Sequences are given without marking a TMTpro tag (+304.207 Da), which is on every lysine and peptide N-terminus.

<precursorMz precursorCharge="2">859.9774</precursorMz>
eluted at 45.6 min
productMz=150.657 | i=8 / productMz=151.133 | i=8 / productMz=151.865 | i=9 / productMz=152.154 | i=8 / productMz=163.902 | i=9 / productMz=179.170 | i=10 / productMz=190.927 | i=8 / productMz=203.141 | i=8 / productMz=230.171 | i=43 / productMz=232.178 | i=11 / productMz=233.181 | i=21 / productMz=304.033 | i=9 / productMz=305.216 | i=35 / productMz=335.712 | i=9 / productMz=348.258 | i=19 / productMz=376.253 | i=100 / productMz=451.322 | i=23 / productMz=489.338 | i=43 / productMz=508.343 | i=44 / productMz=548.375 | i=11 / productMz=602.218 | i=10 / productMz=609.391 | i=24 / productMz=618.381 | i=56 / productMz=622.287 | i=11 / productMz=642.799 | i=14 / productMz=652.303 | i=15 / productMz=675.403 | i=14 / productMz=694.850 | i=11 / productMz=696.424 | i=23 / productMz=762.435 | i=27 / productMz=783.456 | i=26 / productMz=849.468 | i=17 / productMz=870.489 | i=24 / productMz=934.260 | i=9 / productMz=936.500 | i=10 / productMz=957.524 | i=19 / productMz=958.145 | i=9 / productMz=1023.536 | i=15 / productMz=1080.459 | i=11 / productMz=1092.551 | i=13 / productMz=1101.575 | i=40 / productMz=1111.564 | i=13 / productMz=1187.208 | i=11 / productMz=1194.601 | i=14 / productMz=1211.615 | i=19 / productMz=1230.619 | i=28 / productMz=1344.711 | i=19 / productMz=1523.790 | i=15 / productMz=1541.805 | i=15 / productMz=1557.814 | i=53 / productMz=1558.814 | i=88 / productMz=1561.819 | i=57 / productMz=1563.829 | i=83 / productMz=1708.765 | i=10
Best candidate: AIEGSSSSSTGK
ID confidence: 0.99
Theoretical neutral mass: 1717.9343 Da | Precursor error: +3.4 ppm | Intensity explained: 49% | Neutral mass: 1717.940 Da | Stretches of unproven order: none
Fragment ions: 376.253 [b1], 618.381 [b3], 508.343 [y2], 489.338 [b2], 1101.575 [y9], 305.216 [whole tag], 1230.619 [y10], 762.435 [b5], 783.456 [y5], 609.391 [y3], 870.489 [y6], 696.424 [y4], 451.322 [y1], 1211.615 [b10], 348.258 [a1], 957.524 [y7], 849.468 [b6], 1023.536 [b8], 675.403 [b4], 1092.551 [b9-H2O], 936.500 [b7]

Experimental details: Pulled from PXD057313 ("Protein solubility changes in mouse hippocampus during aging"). Sample from Mus musculus. Recorded for this sample: run type: fraction series; material: hippocampus; fraction: 40. The digesting enzyme was trypsin. Instrument and fragmentation method: Orbitrap Exploris 480, HCD.